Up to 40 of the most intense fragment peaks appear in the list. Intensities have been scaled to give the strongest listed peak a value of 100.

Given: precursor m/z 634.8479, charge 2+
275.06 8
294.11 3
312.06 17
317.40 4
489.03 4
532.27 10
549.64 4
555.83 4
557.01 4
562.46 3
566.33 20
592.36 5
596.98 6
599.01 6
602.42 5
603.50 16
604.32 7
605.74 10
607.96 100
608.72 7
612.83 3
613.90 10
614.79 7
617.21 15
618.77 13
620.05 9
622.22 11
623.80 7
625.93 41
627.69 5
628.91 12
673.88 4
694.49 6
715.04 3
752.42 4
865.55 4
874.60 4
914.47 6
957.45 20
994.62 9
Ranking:
#1 HHEIIVIDHR: confident
PTMs: none; Monoisotopic mass: 1267.6786 Da; Mass error: +2.1 ppm; Share of listed intensity explained: 32%; Backbone bonds with an ion: 5 of 9; Taxon: Homo sapiens
Fragment matches:
y2	312.06
y6	752.42
y7	865.55
y8	994.62
y9++	566.33
b2	275.06
b8	957.45
y2-H2O	294.11
y5-NH3	622.22
p-H2O++	625.93

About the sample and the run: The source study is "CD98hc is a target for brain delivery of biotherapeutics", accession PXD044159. The sample material stems from Homo sapiens. The protein sample was treated with trypsin for digestion. MS/MS on Orbitrap Fusion, fragmentation by CID. MS2 resolution: low (0.5 m/z tolerance).